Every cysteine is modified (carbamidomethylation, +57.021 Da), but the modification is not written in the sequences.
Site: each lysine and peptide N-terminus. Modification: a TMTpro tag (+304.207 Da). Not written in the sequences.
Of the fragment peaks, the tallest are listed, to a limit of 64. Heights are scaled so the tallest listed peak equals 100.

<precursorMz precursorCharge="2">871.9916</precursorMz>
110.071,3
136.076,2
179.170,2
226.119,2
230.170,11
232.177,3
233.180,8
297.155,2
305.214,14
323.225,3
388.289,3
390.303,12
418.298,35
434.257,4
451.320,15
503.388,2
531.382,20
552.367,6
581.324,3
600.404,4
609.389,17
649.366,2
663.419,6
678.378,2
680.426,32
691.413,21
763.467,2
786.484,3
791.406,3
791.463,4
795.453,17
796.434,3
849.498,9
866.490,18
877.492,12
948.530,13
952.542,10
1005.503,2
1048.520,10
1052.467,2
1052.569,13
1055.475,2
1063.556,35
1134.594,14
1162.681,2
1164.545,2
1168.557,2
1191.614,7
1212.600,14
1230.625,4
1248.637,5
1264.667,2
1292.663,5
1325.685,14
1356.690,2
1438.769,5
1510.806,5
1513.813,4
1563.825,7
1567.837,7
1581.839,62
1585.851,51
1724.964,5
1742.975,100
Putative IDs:
#1 LLCWADAGTK (confidence 0.99)
Molecular formula: C66[13C]14H129N15[15N]4O21S
Monoisotopic mass: 1741.9682 Da
Matched intensity: 64%
Bond coverage: 9 of 9
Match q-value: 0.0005
Source protein: Nidogen-2 (Nid2, B5DFC9)
Position in protein: 1308-1317
Precursor neutral mass: 1741.969 Da
Order not fixed by the main ion series: none
Peak annotations:
305.214 → cleaved tag
390.303 → a1
418.298 → b1
451.320 → y1
503.388 → a2
531.382 → b2
552.367 → y2
609.389 → y3
663.419 → a3
680.426 → y4
691.413 → b3
795.453 → y5
849.498 → a4
866.490 → y6
877.492 → b4
948.530 → b5
1052.569 → y7
1063.556 → b6
1134.594 → b7
1191.614 → b8
1212.600 → y8
1264.667 → a9
1292.663 → b9
1325.685 → y9
1742.975 → parent

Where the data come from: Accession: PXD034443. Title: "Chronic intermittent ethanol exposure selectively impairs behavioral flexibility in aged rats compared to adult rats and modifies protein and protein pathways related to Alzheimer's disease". Sample source (organism): Rattus norvegicus. Sample details: material: hippocampus; time: aged (70 weeks old at start); tmt mix: ethanol gavage and water gavage rats; fraction: 5. The protease here was trypsin. Note that the instrument was Q Exactive HF.